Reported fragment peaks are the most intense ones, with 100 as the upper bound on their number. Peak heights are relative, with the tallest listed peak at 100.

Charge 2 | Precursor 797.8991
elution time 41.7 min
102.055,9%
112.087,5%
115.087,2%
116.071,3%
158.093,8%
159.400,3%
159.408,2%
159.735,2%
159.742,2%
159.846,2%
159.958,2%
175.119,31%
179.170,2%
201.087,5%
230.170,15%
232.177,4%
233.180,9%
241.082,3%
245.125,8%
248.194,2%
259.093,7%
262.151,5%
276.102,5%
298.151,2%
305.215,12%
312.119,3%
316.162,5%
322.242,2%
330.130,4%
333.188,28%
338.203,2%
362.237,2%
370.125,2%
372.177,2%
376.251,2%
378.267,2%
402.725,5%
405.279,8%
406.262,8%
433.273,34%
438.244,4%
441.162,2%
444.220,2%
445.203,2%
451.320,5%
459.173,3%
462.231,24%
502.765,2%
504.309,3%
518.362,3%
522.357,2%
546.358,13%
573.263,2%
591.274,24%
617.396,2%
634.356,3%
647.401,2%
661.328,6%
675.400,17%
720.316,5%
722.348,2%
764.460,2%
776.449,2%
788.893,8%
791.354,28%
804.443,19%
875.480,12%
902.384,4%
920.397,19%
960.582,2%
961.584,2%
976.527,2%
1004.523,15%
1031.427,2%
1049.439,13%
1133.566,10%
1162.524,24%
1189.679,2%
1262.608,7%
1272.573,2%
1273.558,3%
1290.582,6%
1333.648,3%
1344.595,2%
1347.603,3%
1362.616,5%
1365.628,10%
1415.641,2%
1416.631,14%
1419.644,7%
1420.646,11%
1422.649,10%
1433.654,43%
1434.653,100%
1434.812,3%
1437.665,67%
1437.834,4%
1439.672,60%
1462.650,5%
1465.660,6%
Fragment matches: 175.119 [y1]; 262.151 [y2]; 333.188 [y3]; 462.231 [y4]; 591.274 [y5]; 720.316 [y6]; 791.354 [y7]; 920.397 [y8]; 1049.439 [y9]; 1162.524 [y10]; 433.273 [b1]; 546.358 [b2]; 675.400 [b3]; 804.443 [b4]; 875.480 [b5]; 1004.523 [b6]; 1133.566 [b7]; 1262.608 [b8]; 1333.648 [b9]; 158.093 [y1-NH3]; 245.125 [y2-NH3]; 316.162 [y3-NH3]; 444.220 [y4-H2O]; 445.203 [y4-NH3]; 573.263 [y5-H2O]; 902.384 [y8-H2O]; 1031.427 [y9-H2O]; 405.279 [a1]; 518.362 [a2]; 647.401 [a3]; 776.449 [a4]; 976.527 [a6]; 788.893 [prec-H2O 2+]; 201.087 [int(EA)]; 241.082 [int(EE-H2O)]; 259.093 [int(EE)]; 312.119 [int(EEA-H2O)]; 330.130 [int(EEA)]; 372.177 [int(LEE)]; 459.173 [int(EEAE)]; 102.055 [imm. E]; 112.087 [imm. R-NH3]; 305.215 [cleaved tag]
Proposed sequence: [TMTpro]-QLEEAEEEASR (confidence 99%)
Precursor error: +1.9 ppm
Matched intensity: 48%
Cleavages seen: 10 of 10
From protein: Myosin-14 (MYH14, Q7Z406)
Position in protein: 1902-1912

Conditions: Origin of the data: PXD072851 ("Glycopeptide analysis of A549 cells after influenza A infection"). Experimental condition: organism: Homo sapiens; influenza A virus; strain: A549; material: cells; fraction: F13. The peptides come from proteins digested with trypsin. How were the ions fragmented? By HCD.